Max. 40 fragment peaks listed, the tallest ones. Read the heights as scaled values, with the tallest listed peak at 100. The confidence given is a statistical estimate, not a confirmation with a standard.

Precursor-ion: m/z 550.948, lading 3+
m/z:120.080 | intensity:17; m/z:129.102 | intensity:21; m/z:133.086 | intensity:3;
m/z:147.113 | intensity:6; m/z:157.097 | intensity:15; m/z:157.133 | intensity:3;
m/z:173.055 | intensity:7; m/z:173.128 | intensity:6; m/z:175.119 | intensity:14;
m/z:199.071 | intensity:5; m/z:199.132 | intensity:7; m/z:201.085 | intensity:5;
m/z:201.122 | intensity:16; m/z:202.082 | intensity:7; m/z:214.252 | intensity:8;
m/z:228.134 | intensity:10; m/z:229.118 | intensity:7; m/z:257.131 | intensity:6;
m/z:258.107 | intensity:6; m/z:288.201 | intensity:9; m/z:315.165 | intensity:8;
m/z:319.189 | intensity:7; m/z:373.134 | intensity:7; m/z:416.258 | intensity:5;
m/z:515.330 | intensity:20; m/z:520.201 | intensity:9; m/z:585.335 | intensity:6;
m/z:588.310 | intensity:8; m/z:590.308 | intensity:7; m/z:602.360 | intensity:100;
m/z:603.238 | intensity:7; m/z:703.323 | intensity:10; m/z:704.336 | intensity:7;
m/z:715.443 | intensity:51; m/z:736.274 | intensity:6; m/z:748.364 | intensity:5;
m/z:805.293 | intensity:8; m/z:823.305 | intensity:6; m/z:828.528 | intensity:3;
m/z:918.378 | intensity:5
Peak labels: y1 +R 175.119; y2 +L 288.201; y4 +NL 515.330; y5 +S 602.360; y6 +I 715.443; y7 +L 828.528; b2 +N[+0.9840]G 173.055; b4 +AE 373.134; b5 +F 520.201; b7 +TD 736.274; b8 +S 823.305; y5-17 585.335; b6-18 603.238; b8-18 805.293; b9-18 918.378; int SL-28 173.128; int AE 201.085; int SL 201.122; int SN 202.082; int NL 228.134; int GAE 258.107; int ISN 315.165; Imm-F 120.080
Best candidate: N[+0.9840]GAEFTDSLISNLLR, probability 0.99
Mods: deamidation on N1
Elemental formula: C71H115N19O26
From protein: ATP-dependent RNA helicase DHX8 (DHX8, Q14562)
Position in protein: 73-87
Taxon: Homo sapiens
Measured neutral mass: 1649.822 Da
Residues whose order the peaks leave open: N1-G2, A3-E4, T6-D7, N12-L13

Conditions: Species of origin: Homo sapiens. Experimental condition: run type: fraction series; strain: HEK293; material: cells; dose: 1 mg peptide; fraction: 01. Cleavage enzyme: trypsin. Fragmentation was carried out by HCD.